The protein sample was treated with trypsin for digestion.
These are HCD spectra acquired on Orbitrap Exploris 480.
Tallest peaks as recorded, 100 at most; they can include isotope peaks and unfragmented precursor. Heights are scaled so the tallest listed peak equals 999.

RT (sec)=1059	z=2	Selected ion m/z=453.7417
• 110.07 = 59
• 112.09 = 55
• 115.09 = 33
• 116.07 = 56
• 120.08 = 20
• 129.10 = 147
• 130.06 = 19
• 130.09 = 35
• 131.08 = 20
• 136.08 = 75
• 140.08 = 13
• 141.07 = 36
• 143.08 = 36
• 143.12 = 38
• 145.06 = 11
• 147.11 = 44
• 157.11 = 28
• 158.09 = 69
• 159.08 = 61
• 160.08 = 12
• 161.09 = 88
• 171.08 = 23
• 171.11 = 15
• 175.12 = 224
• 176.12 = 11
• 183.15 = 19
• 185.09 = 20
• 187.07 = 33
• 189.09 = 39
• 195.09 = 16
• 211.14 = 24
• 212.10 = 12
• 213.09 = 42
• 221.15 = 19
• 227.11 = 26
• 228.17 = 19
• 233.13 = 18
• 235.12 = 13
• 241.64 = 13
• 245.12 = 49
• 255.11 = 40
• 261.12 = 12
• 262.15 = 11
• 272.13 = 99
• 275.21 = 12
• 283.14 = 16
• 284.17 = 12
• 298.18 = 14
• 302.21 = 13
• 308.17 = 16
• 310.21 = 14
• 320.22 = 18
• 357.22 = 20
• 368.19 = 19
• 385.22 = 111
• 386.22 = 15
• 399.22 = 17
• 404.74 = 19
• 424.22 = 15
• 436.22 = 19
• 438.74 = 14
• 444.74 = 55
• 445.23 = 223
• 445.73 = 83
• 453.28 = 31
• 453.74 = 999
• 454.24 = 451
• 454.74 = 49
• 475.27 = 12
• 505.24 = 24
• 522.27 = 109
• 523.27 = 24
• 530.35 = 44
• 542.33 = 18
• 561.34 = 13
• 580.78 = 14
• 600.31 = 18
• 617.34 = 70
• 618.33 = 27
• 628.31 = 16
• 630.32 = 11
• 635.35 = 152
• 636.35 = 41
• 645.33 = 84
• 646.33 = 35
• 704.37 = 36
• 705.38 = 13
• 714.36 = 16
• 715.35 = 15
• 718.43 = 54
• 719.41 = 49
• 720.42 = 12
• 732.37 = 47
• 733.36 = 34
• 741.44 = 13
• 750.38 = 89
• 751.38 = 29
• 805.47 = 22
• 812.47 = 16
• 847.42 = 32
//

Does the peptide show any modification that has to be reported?
No, none.

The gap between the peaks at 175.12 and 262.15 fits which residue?
Delta = 87.03; match: serine (S) (residue mass 87.03).

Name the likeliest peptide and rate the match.
RDLPYSR, 99%

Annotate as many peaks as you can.
R-NH3 immonium (112.09), Y immonium (136.08), y1-H2O (157.11), y1-NH3 (158.09), y1 (175.12), y1 isotope (176.12), LP-CO internal (183.15), LP internal (211.14), b4-NH3 2+ (233.13), b4 2+ (241.64), y2-NH3 (245.12), b2-NH3 (255.11), PY internal (261.12), y2 (262.15), b2 (272.13), a3 (357.22), b3-NH3 (368.19), b3 (385.22), b3 isotope (386.22), p-H2O 2+ (444.74), p-NH3 2+ (445.23), p-NH3 2+ isotope (445.73), p 2+ (453.74), p 2+ isotope (454.24), p 2+ 2nd isotope (454.74), y4-NH3 (505.24), y4 (522.27), y4 isotope (523.27), y5-H2O (617.34), b5-NH3 (628.31), y5 (635.35), y5 isotope (636.35), b5 (645.33), b5 isotope (646.33), a6 (704.37), a6 isotope (705.38), b6 (732.37), y6 (750.38), y6 isotope (751.38)

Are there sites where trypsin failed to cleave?
Number missed: 1, directly after R1.

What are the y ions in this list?
y1, y2, y4, y5 and y6.

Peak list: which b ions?
b2, b3, b4, b5 and b6.

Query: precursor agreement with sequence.
The error is -3.4 ppm, given a calculated m/z of 453.7432.